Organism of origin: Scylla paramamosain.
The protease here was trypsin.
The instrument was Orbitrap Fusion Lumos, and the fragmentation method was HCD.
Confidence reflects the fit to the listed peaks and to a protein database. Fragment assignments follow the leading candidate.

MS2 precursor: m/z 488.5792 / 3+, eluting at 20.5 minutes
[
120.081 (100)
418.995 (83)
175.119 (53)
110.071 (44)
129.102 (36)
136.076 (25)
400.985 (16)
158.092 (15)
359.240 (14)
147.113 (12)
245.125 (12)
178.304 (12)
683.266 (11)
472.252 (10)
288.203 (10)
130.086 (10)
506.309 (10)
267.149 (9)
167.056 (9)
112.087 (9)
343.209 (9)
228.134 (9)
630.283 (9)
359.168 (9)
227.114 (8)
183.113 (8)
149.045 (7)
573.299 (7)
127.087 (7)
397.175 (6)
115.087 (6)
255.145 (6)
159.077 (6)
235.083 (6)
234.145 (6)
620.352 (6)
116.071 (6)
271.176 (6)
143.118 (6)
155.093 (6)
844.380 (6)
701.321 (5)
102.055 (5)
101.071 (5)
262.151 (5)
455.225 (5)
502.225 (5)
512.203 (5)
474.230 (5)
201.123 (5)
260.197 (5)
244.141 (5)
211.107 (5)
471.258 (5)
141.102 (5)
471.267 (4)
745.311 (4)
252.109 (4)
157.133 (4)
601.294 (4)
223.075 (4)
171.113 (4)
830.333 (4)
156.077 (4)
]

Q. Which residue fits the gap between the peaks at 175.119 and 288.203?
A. A difference of 113.084 is observed; it matches leucine or isoleucine (L/I), residue mass 113.084.

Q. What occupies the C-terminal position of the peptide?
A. R = arginine.

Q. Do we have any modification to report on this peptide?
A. No, none to report.

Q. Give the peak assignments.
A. y1+ +R (175.119), y2+ +L (288.203), y3+ +A (359.240), y4+ +F (506.309), y5+ +N (620.352), b3+ +VSR (343.209), b4+ +E (472.252), b5+ +E (601.294), b7+ +QD (844.380), y1-NH3+ (158.092), y2-NH3+ (271.176), b4-NH3+ (455.225), a5+ (573.299), int(SREE) (502.225), immonium Q (101.071), immonium E (102.055), immonium R-NH3 (112.087), immonium F (120.081)

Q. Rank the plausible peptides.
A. VSREEQDNFALR - 0.99